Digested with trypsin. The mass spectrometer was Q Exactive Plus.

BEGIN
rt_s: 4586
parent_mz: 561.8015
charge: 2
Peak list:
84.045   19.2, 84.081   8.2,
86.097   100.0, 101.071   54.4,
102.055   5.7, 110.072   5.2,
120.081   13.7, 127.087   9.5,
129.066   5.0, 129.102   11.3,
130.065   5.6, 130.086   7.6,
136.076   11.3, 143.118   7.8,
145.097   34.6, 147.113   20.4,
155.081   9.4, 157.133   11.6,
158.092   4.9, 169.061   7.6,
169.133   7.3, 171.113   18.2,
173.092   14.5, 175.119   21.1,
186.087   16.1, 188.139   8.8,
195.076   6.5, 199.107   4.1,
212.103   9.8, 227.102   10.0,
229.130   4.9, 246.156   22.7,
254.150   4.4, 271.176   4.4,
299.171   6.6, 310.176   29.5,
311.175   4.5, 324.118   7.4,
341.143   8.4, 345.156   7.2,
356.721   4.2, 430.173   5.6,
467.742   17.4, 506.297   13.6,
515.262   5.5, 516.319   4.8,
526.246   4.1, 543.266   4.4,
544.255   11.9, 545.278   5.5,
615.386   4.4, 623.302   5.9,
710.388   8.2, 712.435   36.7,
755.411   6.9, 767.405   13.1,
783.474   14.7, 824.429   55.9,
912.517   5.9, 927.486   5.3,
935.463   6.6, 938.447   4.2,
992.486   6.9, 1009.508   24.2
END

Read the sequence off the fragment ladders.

The precursor at m/z 561.8015 with charge 2+ has a neutral mass of 1121.588 Da.

y series, C-terminal end first, starting from the mass of water plus a proton (19.018):
y1 147.113: +128.095 = K
y2 310.176: +163.063 = Y
y4 506.297: +196.121 = a mass that would fit P + V
y6 710.388: +204.091 = a mass that would fit F + G
y7 767.405: +57.017 = G
y8 824.429: +57.024 = G
y10 1009.508: +185.079 = a mass that would fit A + N, or G + Q
End of the y ladder to MH+: 113.09 = L/I

In the b series, reading runs from the N-terminus and begins at a proton (1.007):
b2 171.113: +170.106 = a mass that would fit A + V, or G + L/I
b3 299.171: +128.058 = Q

Across the two ladders, b 171.113 to the complement of y 1009.508: 57.02 = G

From these steps alone: LGQGG<204.091><196.121>YK. Mass does not tell L from I, so L stands for either.

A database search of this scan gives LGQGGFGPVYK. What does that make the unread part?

Gap 204.091 -> FG (204.090)
Gap 196.121 -> PV (196.121)
The whole peptide comes to 1121.587 Da, against 1121.588 measured.

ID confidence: 0.99
Peak identities: 84.045 (imm(Q-NH3)); 84.081 (imm(K-NH3)); 86.097 (imm(L/I)); 101.071 (imm(Q)); 120.081 (imm(F)); 127.087 (internal GP-CO); 129.102 (y1-H2O); 130.086 (y1-NH3); 136.076 (imm(Y)); 143.118 (a2); 147.113 (y1); 155.081 (internal GP); 158.092 (internal GQ-CO); 171.113 (b2); 186.087 (internal GQ); 254.150 (internal GPV); 271.176 (a3); 299.171 (b3); 310.176 (y2); 506.297 (y4); 710.388 (y6); 767.405 (y7); 824.429 (y8); 935.463 (y9-NH3); 992.486 (y10-NH3); 1009.508 (y10)